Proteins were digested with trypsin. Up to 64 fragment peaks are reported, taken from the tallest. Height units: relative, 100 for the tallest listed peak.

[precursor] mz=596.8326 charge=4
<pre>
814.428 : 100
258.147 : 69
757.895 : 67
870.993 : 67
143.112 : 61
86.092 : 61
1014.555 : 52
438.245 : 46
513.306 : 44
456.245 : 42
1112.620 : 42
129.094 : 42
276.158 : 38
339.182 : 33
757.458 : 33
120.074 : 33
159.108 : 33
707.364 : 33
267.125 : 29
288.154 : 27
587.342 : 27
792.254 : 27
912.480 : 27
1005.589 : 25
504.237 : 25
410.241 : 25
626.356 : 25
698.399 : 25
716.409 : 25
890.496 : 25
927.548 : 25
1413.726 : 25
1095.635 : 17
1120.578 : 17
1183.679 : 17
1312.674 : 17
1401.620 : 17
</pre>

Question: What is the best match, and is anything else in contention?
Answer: AVSVSSLLLTTEATVHEIKEEK
Probability correct: 0.99

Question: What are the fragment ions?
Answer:
ion	m/z
b3+	258.147
y2+	276.158
internal SSL	288.154
y11+++	438.245
b7-H2O+	626.356
y12++	707.364
b8+	757.458
y13++	757.895
y14++	814.428
y15++	870.993
y7+	912.480
y16++	927.548
y18-H2O++	1005.589
y18++	1014.555
y9+	1112.620
y10+	1183.679
y11+	1312.674
y12+	1413.726

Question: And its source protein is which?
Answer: Chaperonin GroEL (groEL, P42383, Helicobacter pylori), residues 504 to 525.